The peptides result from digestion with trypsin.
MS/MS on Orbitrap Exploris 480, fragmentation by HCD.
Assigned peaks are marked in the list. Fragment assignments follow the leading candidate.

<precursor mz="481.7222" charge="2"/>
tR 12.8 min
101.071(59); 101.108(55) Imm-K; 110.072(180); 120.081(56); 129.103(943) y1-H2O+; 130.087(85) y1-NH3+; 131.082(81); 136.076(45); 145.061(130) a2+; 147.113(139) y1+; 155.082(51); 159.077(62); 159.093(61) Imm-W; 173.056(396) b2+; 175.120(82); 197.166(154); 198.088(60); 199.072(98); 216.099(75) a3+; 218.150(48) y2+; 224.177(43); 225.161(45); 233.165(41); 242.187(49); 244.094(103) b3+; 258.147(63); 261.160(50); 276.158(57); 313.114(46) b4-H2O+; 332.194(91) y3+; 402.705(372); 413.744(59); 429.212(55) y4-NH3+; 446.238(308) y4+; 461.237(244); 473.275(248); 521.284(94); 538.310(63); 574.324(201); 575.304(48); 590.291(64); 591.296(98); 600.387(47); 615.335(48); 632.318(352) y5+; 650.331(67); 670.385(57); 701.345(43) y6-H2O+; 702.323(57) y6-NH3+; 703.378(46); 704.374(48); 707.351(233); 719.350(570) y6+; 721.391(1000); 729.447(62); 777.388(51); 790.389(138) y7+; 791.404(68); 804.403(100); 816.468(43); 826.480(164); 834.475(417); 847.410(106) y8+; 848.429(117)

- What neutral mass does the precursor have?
  Evaluating 2 × (m/z − 1.00728) gives 961.430 Da.

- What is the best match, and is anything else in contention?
  1. N(deam)GASWNNAK (99%)

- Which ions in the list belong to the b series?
  b2 and b3.

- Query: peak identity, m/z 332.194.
  Ion y3+ is the peak at m/z 332.194: the last 3 residues (NAK), charge 1+.

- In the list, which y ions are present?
  y1, y2, y3, y4, y5, y6, y7 and y8.